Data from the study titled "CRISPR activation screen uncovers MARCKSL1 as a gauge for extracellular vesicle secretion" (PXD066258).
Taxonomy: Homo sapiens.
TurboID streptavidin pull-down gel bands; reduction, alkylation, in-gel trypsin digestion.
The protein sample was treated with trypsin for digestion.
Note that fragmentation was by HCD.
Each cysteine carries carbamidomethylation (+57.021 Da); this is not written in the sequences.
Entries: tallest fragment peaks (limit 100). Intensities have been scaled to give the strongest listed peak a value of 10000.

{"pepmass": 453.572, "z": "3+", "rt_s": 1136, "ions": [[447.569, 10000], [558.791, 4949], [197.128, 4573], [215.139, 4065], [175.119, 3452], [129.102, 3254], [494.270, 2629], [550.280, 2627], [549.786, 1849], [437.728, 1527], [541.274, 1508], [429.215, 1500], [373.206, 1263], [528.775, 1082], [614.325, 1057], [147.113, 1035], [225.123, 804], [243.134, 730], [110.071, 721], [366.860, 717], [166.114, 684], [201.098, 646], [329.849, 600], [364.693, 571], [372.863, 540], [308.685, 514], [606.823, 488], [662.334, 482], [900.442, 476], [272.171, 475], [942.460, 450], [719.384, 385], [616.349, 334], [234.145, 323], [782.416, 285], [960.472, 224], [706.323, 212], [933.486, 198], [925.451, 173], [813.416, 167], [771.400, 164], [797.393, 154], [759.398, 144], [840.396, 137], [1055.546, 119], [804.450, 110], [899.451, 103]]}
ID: ELEIEERERR (confident, 99%)
Species: Homo sapiens
Order not fixed by the main ion series: E1-L2
Peaks accounted for: y2^2 at 166.114, y1 at 175.119, a2 at 215.139, b2-18 at 225.123, b2 at 243.134, y4^2 at 308.685, y7^3 at 329.849, y5-17^2 at 364.693, y8^3 at 372.863, y5^2 at 373.206, y6-17^2 at 429.215, y6^2 at 437.728, parent-18^3 at 447.569, y7^2 at 494.270, y8-18^2 at 549.786, y8-17^2 at 550.280, y8^2 at 558.791, y9-17^2 at 606.823, b7 at 899.451